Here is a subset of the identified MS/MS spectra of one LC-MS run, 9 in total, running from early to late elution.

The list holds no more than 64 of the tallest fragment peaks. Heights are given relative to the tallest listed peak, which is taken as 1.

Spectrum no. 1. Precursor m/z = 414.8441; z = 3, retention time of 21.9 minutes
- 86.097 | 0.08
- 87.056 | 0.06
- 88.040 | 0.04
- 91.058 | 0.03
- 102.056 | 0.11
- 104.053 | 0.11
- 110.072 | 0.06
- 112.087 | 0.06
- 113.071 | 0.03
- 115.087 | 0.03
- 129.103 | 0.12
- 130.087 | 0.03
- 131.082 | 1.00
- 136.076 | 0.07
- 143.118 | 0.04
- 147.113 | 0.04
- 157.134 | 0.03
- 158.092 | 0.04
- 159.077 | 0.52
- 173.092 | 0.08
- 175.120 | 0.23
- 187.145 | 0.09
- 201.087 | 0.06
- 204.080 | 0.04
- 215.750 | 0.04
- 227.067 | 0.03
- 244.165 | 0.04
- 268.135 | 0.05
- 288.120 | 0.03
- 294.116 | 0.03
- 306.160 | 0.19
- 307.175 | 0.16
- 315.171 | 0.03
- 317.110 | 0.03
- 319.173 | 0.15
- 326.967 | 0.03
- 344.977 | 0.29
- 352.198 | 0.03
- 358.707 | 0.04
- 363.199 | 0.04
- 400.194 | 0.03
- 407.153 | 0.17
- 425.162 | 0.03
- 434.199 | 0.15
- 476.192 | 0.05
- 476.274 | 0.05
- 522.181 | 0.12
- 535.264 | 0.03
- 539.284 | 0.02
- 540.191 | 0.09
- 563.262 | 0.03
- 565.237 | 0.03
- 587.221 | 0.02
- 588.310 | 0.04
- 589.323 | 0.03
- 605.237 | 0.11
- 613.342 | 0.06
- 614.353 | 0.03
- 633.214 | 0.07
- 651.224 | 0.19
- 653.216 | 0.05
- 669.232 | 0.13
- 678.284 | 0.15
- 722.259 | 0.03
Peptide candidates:
* ARDGYDMDGSR (prob. 99%)
Modified residues: none; Calculated monoisotopic mass: 1241.5095 Da; From protein: RRM domain-containing protein (Esi_0000_0324, D8LB97); Protein positions: 59-69; Residues whose order the peaks leave open: A1-G4, G9-S10
Peak assignments: immonium D = 88.040, immonium M = 104.053, immonium R-NH3 = 112.087, immonium Y = 136.076, y1-NH3 = 158.092, y1 = 175.120, y3 = 319.173, b4 = 400.194, y4 = 434.199, a5 = 535.264, b5 = 563.262, y5 = 565.237, b6 = 678.284

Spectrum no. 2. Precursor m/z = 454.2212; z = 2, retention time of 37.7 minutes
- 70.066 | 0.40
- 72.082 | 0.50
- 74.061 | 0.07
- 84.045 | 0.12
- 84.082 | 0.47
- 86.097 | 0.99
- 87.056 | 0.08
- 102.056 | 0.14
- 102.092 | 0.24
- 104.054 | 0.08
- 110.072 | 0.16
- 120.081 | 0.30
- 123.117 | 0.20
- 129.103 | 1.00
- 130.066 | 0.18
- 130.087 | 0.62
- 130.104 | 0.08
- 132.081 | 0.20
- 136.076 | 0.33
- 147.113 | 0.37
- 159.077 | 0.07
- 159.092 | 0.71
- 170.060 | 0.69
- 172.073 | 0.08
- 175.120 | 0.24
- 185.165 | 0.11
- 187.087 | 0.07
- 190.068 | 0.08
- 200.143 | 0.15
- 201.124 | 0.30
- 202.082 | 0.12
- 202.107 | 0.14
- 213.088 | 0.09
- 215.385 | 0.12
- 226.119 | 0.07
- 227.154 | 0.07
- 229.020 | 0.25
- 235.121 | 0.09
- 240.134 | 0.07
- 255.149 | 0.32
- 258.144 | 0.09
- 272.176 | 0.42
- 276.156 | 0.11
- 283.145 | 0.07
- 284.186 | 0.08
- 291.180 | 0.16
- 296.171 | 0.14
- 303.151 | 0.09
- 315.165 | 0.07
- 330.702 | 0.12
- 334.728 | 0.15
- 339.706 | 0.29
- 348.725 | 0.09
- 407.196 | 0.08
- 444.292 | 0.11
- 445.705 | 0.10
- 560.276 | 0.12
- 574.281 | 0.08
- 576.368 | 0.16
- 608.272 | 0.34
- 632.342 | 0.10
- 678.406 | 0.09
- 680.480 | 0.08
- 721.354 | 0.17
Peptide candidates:
* WLSNMEK (prob. 99%)
Modified residues: none; Calculated monoisotopic mass: 906.4269 Da; From protein: Glutathione S-transferase (GST, D7FHE9); Protein positions: 38-44; Residues whose order the peaks leave open: S3-N4
Peak assignments: immonium E-H2O = 84.045, immonium K-NH3 = 84.082, immonium L/I = 86.097, immonium N = 87.056, immonium E = 102.056, immonium M = 104.054, y1-H2O = 129.103, y1-NH3 = 130.087, y1-H2O 13C = 130.104, y1 = 147.113, immonium W = 159.092, y2-H2O = 258.144, a2 = 272.176, y2 = 276.156, internal-LSN = 315.165, y3 = 407.196, prec-NH3++ = 445.705, y5 = 608.272, y6 = 721.354

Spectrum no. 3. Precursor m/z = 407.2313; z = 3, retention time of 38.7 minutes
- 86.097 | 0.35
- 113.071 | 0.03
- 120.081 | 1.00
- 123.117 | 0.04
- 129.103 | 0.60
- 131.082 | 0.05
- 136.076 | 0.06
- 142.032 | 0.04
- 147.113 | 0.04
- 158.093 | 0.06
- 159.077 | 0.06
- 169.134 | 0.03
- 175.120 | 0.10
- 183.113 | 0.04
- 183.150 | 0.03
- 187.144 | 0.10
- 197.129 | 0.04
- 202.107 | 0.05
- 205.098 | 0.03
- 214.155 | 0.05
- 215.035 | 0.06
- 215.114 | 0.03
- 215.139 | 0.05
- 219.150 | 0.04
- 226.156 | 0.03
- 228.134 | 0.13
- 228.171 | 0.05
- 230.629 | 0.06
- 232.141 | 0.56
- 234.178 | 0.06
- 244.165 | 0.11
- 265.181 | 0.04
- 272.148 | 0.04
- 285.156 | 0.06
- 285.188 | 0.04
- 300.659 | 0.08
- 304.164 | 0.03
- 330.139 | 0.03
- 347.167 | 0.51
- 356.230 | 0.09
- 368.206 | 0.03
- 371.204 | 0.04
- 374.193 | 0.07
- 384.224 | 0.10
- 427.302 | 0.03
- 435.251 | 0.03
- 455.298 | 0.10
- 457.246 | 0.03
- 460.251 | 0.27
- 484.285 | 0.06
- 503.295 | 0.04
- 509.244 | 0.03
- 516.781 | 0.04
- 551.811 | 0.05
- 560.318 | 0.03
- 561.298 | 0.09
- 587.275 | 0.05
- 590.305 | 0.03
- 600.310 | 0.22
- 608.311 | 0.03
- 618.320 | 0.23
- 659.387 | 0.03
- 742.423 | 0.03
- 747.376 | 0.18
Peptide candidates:
* VKGAVFGTIDGR (prob. 99%)
Modified residues: none; Calculated monoisotopic mass: 1218.6721 Da; From protein: thioredoxin-dependent peroxiredoxin (Esi_0254_0022, D8LJF6); Protein positions: 102-113; Residues whose order the peaks leave open: V1-K2, G3-A4
Peak assignments: immonium L/I = 86.097, immonium F = 120.081, internal-GT-CO = 131.082, y1-NH3 = 158.093, internal-GT = 159.077, y1 = 175.120, internal-TI-CO = 187.144, internal-TI-H2O = 197.129, internal-FG = 205.098, y2-NH3 = 215.114, internal-TI = 215.139, b5-H2O++ = 219.150, internal-GAV = 228.134, b2 = 228.171, y4++ = 230.629, y2 = 232.141, y5-H2O++ = 272.148, y6-H2O++ = 300.659, internal-VFG = 304.164, y3-NH3 = 330.139, y3 = 347.167, b4 = 356.230, y7-H2O++ = 374.193, a5 = 427.302, b5 = 455.298, y4 = 460.251, y5 = 561.298, y6-H2O = 600.310, y6 = 618.320, b7 = 659.387, b8-H2O = 742.423, y7-H2O = 747.376

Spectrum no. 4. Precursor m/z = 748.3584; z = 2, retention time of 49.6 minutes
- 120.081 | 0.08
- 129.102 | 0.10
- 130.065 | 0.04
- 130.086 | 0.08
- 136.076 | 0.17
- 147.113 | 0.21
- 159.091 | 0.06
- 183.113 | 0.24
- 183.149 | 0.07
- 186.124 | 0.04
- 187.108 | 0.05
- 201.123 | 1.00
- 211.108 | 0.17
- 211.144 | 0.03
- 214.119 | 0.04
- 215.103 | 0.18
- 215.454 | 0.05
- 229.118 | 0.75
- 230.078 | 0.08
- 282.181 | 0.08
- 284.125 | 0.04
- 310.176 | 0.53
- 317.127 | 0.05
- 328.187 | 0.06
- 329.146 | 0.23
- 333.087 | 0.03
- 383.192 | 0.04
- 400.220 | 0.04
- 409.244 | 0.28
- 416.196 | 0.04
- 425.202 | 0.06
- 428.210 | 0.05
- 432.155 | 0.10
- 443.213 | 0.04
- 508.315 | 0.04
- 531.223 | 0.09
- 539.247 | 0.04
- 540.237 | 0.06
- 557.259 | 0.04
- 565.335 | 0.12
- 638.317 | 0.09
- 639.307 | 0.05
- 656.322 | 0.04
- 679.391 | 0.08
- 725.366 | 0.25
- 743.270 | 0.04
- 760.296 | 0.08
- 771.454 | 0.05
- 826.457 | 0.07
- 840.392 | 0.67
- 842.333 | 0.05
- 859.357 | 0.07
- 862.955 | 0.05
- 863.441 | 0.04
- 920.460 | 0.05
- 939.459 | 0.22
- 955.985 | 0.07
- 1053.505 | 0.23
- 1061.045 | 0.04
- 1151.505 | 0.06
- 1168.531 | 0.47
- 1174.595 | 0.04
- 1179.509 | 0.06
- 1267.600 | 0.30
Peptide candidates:
* EVVDNVDC(cam)GVVYK (prob. 99%)
Modified residues: carbamidomethylation on C8; Calculated monoisotopic mass: 1494.7024 Da; From protein: Adhesin domain-containing protein (Esi_0024_0144, D8LJ91); Protein positions: 81-93; Residues whose order the peaks leave open: E1-V2
Peak assignments: y1-H2O = 129.102, y1-NH3 = 130.086, immonium Y = 136.076, y1 = 147.113, internal-NV-CO = 186.124, internal-VD-CO = 187.108, a2 = 201.123, b2-H2O = 211.108, internal-NV = 214.119, internal-VD = 215.103, b2 = 229.118, internal-DN = 230.078, y2 = 310.176, internal-C(cam)GV = 317.127, b3 = 328.187, internal-VDN = 329.146, internal-DC(cam)G = 333.087, y3 = 409.244, internal-C(cam)GVV = 416.196, b4-H2O = 425.202, internal-VDC(cam)G = 432.155, b4 = 443.213, y4 = 508.315, b5-H2O = 539.247, b5 = 557.259, y5 = 565.335, b6-H2O = 638.317, b6 = 656.322, y6 = 725.366, y7 = 840.392, y8 = 939.459, y9 = 1053.505, y10-NH3 = 1151.505, y10 = 1168.531, y11 = 1267.600

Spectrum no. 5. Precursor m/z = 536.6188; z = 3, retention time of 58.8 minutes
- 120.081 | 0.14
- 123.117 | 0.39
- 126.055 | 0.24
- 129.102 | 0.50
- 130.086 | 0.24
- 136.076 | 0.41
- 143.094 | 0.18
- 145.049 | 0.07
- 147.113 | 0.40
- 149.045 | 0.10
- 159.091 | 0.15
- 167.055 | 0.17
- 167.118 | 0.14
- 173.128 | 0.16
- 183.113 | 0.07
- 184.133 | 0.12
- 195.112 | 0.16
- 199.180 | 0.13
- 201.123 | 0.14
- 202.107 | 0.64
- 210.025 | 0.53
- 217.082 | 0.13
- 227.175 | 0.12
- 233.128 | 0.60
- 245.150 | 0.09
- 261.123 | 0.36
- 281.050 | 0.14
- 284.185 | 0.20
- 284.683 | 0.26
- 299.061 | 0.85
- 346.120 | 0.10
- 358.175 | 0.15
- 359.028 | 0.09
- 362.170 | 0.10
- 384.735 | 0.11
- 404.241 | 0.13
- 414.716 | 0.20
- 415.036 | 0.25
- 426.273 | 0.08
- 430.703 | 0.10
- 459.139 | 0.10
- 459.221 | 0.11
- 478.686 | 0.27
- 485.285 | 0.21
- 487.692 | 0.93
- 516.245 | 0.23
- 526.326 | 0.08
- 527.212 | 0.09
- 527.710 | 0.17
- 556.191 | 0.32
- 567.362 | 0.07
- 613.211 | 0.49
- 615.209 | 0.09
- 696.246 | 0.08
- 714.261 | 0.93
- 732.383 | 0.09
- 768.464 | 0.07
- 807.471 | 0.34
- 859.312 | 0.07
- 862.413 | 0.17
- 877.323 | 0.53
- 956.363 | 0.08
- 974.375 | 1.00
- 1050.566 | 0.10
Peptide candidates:
* LSEEVGWPHAELIK (prob. 90%)
Modified residues: none; Calculated monoisotopic mass: 1606.8355 Da; From protein: 60S ribosomal protein L13a (Esi_0008_0066, D7G6W9); Protein positions: 140-153; Residues whose order the peaks leave open: L1-S2, E3-V5, G6-W7, P8-I13
Peak assignments: y1-H2O = 129.102, y1-NH3 = 130.086, y1 = 147.113, immonium W = 159.091, a2 = 173.128, b2-H2O = 183.113, b2 = 201.123, y7++ = 404.241, y7 = 807.471, y9 = 1050.566

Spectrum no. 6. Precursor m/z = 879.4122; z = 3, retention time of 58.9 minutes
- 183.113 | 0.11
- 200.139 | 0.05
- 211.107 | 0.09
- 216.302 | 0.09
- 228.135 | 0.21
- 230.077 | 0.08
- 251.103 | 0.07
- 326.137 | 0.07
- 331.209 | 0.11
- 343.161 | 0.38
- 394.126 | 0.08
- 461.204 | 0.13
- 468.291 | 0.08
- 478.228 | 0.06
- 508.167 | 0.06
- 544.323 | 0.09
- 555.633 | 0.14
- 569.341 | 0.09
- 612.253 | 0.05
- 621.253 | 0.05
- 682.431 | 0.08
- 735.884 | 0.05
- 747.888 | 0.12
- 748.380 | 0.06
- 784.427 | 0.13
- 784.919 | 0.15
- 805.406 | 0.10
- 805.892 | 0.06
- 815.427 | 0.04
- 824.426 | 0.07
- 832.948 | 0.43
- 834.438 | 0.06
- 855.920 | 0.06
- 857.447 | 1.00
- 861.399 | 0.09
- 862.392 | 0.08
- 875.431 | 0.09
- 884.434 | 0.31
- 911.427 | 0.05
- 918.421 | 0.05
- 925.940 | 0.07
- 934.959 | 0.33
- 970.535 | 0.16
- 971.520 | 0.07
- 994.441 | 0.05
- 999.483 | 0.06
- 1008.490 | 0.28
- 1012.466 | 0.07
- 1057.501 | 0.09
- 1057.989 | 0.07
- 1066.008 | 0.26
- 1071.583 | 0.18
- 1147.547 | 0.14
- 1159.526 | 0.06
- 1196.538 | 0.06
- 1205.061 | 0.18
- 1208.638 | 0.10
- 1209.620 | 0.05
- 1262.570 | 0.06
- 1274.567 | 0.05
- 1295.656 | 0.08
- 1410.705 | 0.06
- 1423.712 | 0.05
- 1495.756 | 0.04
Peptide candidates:
* LNDYDFTGTDAGASHTIPSEAGQIR (prob. 99%)
Modified residues: none; Calculated monoisotopic mass: 2635.2150 Da; From protein: Translation initiation factor 5A C-terminal domain-containing protein (Esi_0000_0612, D8LBS0); Protein positions: 45-69; Residues whose order the peaks leave open: L1-N2, A11-A13, P18-E20, A21-R25
Peak assignments: a2 = 200.139, b2-NH3 = 211.107, b2 = 228.135, internal-ND = 230.077, b3-NH3 = 326.137, b3 = 343.161, internal-DYD = 394.126, internal-NDYD = 508.167, y5 = 544.323, b5 = 621.253, y15++ = 747.888, y16++ = 805.406, y17++ = 855.920, y8 = 857.447, y18-H2O++ = 875.431, y18++ = 884.434, y19++ = 934.959, y9 = 970.535, y20-H2O++ = 999.483, y20++ = 1008.490, y21-NH3++ = 1057.501, y21++ = 1066.008, y10 = 1071.583, y22++ = 1147.547, y23-NH3++ = 1196.538, y23++ = 1205.061, y11 = 1208.638, y12 = 1295.656

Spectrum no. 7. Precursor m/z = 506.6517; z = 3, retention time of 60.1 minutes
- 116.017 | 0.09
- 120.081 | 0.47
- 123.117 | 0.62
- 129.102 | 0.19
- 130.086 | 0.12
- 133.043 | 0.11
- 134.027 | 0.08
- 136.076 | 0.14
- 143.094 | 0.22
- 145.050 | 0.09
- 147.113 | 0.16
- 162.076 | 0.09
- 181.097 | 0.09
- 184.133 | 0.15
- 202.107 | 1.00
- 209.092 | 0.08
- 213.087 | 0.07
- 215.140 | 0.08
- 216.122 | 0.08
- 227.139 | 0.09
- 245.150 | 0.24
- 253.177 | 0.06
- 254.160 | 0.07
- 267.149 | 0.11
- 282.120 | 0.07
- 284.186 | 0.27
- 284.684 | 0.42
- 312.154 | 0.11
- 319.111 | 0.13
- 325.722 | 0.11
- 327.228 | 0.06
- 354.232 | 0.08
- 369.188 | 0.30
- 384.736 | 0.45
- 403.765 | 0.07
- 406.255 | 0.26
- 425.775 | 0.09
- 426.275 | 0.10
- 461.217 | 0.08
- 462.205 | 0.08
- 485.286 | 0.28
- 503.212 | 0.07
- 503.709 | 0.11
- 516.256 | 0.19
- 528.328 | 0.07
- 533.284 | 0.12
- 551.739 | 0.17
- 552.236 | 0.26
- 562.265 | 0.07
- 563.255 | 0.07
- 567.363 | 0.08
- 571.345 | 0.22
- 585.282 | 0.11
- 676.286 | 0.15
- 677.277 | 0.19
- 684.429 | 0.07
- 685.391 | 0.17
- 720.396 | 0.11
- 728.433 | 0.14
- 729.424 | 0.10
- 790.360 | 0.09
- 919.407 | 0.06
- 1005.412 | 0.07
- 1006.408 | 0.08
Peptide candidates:
* GSHIKLVVLPDVLK (prob. 90%)
Modified residues: none; Calculated monoisotopic mass: 1516.9341 Da; From protein: Small nuclear ribonucleoprotein Sm D3 (SmD3, D7G5C0); Protein positions: 66-79; Residues whose order the peaks leave open: G1-H3, I4-V8, P10-L13
Peak assignments: y1-H2O = 129.102, y1-NH3 = 130.086, y1 = 147.113, b3 = 282.120, y5 = 571.345, y6 = 684.429

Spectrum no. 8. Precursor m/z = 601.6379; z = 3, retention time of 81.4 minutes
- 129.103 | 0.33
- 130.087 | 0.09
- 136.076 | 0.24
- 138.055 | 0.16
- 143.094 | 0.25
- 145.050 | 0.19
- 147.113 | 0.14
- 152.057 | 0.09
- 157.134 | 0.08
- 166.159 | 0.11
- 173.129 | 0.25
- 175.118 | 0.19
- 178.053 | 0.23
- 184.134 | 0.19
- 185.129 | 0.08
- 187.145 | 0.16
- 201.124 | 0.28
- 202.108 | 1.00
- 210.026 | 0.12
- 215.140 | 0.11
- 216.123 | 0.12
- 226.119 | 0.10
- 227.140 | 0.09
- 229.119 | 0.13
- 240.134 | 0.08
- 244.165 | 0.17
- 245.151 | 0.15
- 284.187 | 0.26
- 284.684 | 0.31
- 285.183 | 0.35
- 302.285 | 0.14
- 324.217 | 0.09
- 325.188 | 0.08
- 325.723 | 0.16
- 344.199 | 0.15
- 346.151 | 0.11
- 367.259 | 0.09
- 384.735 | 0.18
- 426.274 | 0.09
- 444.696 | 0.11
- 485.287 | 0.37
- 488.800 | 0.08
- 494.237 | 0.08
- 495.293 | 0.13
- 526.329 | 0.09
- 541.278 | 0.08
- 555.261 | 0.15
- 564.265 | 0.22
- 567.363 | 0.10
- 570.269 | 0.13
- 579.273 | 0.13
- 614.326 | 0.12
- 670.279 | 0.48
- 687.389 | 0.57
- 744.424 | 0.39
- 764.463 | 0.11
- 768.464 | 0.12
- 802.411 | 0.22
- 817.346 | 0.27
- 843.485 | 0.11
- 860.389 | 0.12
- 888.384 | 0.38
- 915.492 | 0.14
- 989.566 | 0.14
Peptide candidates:
* AM(ox)TSFTGFTVGDILAQK (prob. 90%)
Modified residues: oxidation on M2; Calculated monoisotopic mass: 1801.8920 Da; From protein: Peroxisomal membrane protein-related (Esi_0165_0039, D8LGB2); Protein positions: 21-37; Residues whose order the peaks leave open: A1-T9, D12-Q16
Peak assignments: y1-H2O = 129.103, y1-NH3 = 130.087, y1 = 147.113, y6++ = 344.199, y7 = 744.424, y8 = 843.485

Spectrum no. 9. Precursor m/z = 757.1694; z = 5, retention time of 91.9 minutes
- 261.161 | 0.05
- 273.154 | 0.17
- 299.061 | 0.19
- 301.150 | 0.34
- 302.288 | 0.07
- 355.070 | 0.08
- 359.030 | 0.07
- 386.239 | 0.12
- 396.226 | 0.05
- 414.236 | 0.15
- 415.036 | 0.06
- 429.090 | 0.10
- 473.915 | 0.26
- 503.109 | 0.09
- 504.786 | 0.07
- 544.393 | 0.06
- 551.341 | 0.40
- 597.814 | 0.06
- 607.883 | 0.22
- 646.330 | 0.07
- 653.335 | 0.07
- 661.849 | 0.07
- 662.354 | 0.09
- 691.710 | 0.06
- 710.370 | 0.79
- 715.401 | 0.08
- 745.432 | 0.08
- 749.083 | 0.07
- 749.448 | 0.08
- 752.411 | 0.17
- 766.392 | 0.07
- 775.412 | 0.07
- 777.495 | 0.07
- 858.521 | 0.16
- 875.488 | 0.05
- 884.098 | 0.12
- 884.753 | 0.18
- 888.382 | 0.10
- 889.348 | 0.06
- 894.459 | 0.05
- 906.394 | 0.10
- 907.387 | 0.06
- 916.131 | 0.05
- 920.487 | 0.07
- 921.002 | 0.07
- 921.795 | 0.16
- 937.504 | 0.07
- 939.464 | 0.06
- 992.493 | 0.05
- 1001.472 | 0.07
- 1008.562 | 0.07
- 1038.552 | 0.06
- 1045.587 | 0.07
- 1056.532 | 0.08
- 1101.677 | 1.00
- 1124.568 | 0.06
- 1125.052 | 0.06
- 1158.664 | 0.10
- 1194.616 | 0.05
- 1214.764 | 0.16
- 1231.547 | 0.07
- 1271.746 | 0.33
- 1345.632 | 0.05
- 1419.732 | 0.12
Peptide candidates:
* FLDEEGNTLLSAMLHGVDGAYEPGAADYWDKLRK (prob. 90%)
Modified residues: none; Calculated monoisotopic mass: 3780.8094 Da; From protein: Uncharacterized protein (Esi_0006_0077, D8LQF5); Protein positions: 163-196; Residues whose order the peaks leave open: F1-L2, D3-T8, S11-E22, G24-A25, A26-D27, Y28-D30, K31-K34
Peak assignments: b2 = 261.161, y12+++ = 473.915, y7++ = 504.786, y4 = 544.393, y9++ = 597.814, y11-NH3++ = 653.335, y11++ = 661.849, y11++ 13C = 662.354, y12++ = 710.370, y13-NH3++ = 766.392, y24+++ = 884.098, b8-H2O = 888.382, b8-NH3 = 889.348, b8 = 906.394, y25+++ = 921.795, b9-H2O = 1001.472, y7 = 1008.562, y9 = 1194.616, y12 = 1419.732

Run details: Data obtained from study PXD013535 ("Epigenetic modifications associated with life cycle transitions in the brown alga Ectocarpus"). The origin of the sample is Ectocarpus siliculosus. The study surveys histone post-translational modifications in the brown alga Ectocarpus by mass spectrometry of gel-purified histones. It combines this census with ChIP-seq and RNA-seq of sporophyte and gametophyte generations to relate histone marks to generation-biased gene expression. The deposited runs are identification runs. Recorded for this sample: strain: Ec32; material: histones from isolated nuclei; extract: acid-extracted histones, SDS-PAGE gel band, protease digest. Peptides were generated by digestion with trypsin. Spectra were recorded on Q Exactive HF-X using HCD fragmentation.